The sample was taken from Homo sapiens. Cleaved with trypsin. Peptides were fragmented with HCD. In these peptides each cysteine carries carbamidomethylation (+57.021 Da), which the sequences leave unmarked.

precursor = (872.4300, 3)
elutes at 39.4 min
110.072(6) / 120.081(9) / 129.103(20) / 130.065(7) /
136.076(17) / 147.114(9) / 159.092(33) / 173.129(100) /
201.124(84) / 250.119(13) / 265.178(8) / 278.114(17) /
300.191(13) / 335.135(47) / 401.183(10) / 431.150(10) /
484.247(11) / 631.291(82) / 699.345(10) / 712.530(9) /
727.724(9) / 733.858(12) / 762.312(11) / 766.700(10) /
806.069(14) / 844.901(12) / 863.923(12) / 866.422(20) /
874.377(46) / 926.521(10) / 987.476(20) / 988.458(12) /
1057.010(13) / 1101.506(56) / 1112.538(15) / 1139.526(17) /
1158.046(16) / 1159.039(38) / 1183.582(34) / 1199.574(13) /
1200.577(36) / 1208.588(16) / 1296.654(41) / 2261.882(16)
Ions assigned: 147.114 y1 | 631.291 y5 | 874.377 y7 | 987.476 y8 | 1101.506 y9 | 1200.577 y10 | 1158.046 y18²⁺ | 201.124 b2 | 300.191 b3 | 129.103 y1-H2O | 699.345 b11-NH3²⁺ | 173.129 a2 | 866.422 p-NH3³⁺ | 401.183 VWD internal | 159.092 imm W
Possible sequences:
* SIVWDEKKNQWVNLNEPEEEK picked at isotope +1: good, 85%
Modifications: none
Bond coverage: 8 of 20
From protein: Protein transport protein Sec16A (SEC16A, O15027)
Neutral mass: 2614.268 Da (M+1 peak)